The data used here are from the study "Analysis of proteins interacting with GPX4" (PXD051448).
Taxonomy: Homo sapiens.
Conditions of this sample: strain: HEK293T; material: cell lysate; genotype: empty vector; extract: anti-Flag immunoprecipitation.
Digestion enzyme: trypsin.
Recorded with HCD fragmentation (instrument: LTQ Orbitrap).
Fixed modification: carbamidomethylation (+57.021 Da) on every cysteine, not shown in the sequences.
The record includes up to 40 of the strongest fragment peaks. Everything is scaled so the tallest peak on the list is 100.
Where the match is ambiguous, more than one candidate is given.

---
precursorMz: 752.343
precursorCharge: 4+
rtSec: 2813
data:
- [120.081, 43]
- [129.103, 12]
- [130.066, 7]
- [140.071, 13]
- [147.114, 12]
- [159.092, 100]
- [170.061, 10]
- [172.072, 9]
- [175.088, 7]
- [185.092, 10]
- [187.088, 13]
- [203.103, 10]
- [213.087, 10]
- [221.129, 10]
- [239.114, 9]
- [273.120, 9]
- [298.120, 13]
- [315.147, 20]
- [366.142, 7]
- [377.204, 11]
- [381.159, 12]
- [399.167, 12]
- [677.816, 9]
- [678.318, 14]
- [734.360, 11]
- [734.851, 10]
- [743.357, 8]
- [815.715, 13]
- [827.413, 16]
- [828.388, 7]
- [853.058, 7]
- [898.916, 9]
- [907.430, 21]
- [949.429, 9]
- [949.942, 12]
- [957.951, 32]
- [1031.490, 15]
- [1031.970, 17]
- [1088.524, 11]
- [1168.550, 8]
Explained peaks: 147.114 is y1, 377.204 is y3, 1031.490 is y8, 1088.524 is y9, 677.816 is y11++, 734.360 is y12++, 827.413 is y14++, 907.430 is y15++, 957.951 is y16++, 129.103 is y1-H2O, 130.066 is y2-NH3++, 898.916 is y15-NH3++, 949.429 is y16-NH3++, 213.087 is b2-H2O, 399.167 is b3-H2O, 203.103 is a2, 172.072 is internal GN, 239.114 is internal HT, 273.120 is internal GNT, 315.147 is internal WQ, 120.081 is F immonium, 159.092 is W immonium, 678.318 is y11++ 13C
Peptide call: ETWQQGNTFTCSVLHEGLHNH[+15.9949]HTEK [speculative] / ETWQQGNTFTCSVLHEGLHNHH[+15.9949]TEK [speculative] / ETWQQGNTFTCSVLHEGLH[+15.9949]NHHTEK [speculative]
Neutral mass: 3005.343 Da